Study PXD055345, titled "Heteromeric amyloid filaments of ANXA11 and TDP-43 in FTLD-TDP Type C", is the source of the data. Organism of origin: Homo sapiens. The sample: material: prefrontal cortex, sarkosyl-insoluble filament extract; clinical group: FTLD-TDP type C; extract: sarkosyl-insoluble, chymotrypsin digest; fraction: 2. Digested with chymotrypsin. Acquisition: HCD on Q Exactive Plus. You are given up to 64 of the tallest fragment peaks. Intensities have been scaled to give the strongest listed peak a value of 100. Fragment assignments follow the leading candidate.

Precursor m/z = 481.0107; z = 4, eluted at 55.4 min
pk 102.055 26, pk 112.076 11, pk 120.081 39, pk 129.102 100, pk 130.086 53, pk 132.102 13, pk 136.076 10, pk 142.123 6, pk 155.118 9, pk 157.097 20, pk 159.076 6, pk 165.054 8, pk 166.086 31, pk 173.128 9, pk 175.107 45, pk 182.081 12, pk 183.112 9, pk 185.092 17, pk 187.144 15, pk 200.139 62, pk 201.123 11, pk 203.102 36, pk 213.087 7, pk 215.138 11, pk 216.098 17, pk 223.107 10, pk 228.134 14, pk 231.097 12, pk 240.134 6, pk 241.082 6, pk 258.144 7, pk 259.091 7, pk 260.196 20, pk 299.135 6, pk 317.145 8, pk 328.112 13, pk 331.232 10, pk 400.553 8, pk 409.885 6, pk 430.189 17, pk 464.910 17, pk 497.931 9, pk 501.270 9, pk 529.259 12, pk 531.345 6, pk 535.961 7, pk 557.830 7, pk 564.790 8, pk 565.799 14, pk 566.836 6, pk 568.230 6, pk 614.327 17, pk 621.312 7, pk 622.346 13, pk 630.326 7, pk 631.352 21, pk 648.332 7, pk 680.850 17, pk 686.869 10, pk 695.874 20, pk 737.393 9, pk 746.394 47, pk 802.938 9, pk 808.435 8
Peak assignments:
* 132.102 = y1
* 260.196 = y2
* 331.232 = y3
* 531.345 = y5
* 566.836 = y10++
* 631.352 = y11++
* 695.874 = y12++
* 746.394 = y13++
* 497.931 = y13+++
* 802.938 = y14++
* 203.102 = b2
* 317.145 = b3
* 557.830 = y10-H2O++
* 622.346 = y11-H2O++
* 686.869 = y12-H2O++
* 737.393 = y13-H2O++
* 185.092 = b2-H2O
* 299.135 = b3-H2O
* 175.107 = a2
* 102.055 = immonium E
Matches:
#1 TTNLTEEEEKSKSLAKL: 90%
Modifications: none; Elemental formula: C81H141N21O32; Backbone bonds with an ion: 10 of 16; Source protein: Myosin-9 (MYH9, P35579); Position in protein: 1005-1021